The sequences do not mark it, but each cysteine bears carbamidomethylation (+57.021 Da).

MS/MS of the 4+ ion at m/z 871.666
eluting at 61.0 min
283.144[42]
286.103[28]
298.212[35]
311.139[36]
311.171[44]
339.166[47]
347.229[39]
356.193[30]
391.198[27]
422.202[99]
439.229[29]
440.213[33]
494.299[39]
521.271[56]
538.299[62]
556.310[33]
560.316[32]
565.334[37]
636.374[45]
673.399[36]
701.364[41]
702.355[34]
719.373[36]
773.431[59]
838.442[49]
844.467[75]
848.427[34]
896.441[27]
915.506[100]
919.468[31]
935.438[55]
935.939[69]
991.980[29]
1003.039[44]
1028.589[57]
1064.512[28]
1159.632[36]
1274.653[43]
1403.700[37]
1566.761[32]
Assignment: QVQTVYFAFDNSTISSEYEDMLAAHAAFLSK [near certain, 99%]
Formula: C157H231N37O51S
Cleavages seen: 17 of 30
Source protein: Peptidoglycan-associated lipoprotein (pal, B6EGK4)
Protein's organism: Aliivibrio salmonicida
Annotation: 915.506: y9; 844.467: y8; 935.939: y17++ iso1; 538.299: b5-H2O; 773.431: y7; 1028.589: y10; 935.438: y17++; 339.166: b3-NH3; 636.374: y6; 1274.653: y12; 283.144: int YF-CO; 701.364: b6-H2O; 494.299: y4; 347.229: y3; 1403.700: y13; 565.334: y5; 1159.632: y11; 311.139: int YF; 719.373: b6; 848.427: b7-H2O; 702.355: y13++; 556.310: b5; 440.213: b4-NH3; 1566.761: y14; 919.468: b8-H2O; 356.193: b3; 991.980: y18++; 439.229: b4-H2O

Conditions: Sample from Aliivibrio salmonicida LFI1238. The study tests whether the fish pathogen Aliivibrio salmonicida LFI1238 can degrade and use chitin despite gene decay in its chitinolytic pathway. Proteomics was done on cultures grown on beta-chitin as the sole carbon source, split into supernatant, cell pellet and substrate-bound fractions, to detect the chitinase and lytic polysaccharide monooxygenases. Conditions of this sample: strain: LFI1238; medium: minimal medium with 1% beta-chitin as sole carbon source; time: mid-exponential phase. Proteolytic enzyme: trypsin. The mass spectrometer used was Q Exactive, with HCD as the fragmentation method.